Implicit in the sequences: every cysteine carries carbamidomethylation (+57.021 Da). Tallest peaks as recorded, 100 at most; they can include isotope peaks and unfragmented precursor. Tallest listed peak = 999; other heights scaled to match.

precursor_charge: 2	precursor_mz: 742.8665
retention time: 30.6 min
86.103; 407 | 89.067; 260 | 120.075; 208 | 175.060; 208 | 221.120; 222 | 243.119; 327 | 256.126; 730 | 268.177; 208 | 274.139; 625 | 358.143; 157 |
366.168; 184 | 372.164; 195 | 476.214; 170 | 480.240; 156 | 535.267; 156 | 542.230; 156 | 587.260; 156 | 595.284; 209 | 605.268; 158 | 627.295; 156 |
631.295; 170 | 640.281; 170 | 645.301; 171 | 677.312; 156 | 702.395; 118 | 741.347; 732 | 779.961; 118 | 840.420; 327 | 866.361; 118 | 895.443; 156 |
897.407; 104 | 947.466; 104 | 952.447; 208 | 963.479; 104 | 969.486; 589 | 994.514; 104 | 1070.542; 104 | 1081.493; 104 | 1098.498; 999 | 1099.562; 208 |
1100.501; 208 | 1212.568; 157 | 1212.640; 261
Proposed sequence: SSVIEEVFNDFAK (likely)
Neutral mass: 1483.718 Da
What each peak is: y4 (480.24), y7 (840.42), y9 (1098.50), b3 (274.14), b6 (645.30), y8-NH3 (952.45), y9-NH3 (1081.49), b3-H2O (256.13), b6-H2O (627.30), internal VFND (476.21)

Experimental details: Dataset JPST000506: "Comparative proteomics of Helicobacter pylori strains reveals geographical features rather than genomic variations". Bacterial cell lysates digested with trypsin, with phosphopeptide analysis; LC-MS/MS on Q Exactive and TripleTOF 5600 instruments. For digestion, trypsin was used.